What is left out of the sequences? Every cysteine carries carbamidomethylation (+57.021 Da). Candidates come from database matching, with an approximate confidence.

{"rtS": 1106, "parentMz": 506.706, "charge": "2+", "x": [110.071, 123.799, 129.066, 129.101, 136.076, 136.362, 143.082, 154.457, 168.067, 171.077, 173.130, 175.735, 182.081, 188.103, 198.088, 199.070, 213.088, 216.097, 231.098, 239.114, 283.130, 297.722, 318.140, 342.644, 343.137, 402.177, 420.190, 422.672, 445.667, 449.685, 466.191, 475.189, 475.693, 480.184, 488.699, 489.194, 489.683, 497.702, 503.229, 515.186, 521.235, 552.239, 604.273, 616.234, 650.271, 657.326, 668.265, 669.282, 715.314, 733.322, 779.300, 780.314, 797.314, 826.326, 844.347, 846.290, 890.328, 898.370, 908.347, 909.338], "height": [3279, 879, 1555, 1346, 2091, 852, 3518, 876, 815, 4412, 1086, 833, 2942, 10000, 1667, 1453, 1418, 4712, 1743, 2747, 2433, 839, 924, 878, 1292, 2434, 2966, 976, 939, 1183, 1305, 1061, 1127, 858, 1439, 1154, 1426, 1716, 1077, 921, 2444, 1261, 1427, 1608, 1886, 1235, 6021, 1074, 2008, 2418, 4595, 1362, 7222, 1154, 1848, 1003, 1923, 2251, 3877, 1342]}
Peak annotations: 188.10 a2, 797.31 y6, 668.27 y5, 216.10 b2, 779.30 y6-H2O, 110.07 immonium H, 420.19 y3, 182.08 y1, 239.11 int TH, 521.24 y4, 402.18 y3-H2O, 283.13 y2, 898.37 y7, 136.08 immonium Y, 650.27 y5-H2O, 231.10 int TE, 497.70 precursor-H2O²⁺, 198.09 b2-H2O, 199.07 b2-NH3, 604.27 y5-CH4SO, 213.09 int TE-H2O, 449.69 y7²⁺, 503.23 y4-H2O
Candidate sequences: {"NTEM[Oxidation]THTY": "99%"}
Mods: oxidation on M4
Explained intensity: 57%
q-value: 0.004
Termini: one end was not made by the enzyme
Order taken from the database: none

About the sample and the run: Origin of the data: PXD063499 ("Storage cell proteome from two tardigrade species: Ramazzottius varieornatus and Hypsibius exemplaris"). The study covers Ramazzottius varieornatus and Hypsibius exemplaris. Storage cells from 100 starved adults per replicate isolated in HBSS, filtered (35 µm), processed with iST kit (lysis, trypsin digestion); nanoLC C18 120 min gradient, Orbitrap Exploris 480 with FAIMS (CV -45/-60), DDA HCD. Sample conditions: material: storage cells; treatment: starved 48 h. Enzymatic digestion was performed using trypsin. Instrument: Orbitrap Exploris 480; fragmentation: HCD.